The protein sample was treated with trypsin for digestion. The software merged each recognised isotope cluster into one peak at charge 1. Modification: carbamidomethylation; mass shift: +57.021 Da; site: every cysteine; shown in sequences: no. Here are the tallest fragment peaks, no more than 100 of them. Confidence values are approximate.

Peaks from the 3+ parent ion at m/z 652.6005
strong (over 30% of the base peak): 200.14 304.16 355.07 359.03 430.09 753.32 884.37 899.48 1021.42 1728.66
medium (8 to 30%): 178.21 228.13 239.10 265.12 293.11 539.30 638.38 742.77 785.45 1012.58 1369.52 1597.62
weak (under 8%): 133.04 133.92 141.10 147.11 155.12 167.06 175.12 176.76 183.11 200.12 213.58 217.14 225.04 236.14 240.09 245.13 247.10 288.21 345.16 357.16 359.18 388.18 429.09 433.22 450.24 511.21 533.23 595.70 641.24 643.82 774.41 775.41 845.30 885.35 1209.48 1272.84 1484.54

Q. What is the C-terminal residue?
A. Arginine, i.e. R.

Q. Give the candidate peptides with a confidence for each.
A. NIMLDCGMHMGYNDER
Certainty: firm, 99%
Next best: none in contention

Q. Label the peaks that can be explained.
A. y1 +R = 175.12 | y2 +E = 304.16 | y4 +ND = 533.23 | y6 +GY = 753.32 | y7 +M = 884.37 | y8 +H = 1021.42 | y8^2+ = 511.21 | y10 +GM = 1209.48 | y11 +C = 1369.52 | y12 +D = 1484.54 | y12^2+ = 742.77 | y13 +L = 1597.62 | y14 +M = 1728.66 | b2 +NI = 228.13 | b3 +M = 359.18 | a2 = 200.14 | int. IM-28 = 217.14 | int. IM = 245.13 | immonium C(cam) = 133.04

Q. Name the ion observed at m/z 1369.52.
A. m/z 1369.52: y11, the last 11 residues (CGMHMGYNDER), charge 1+.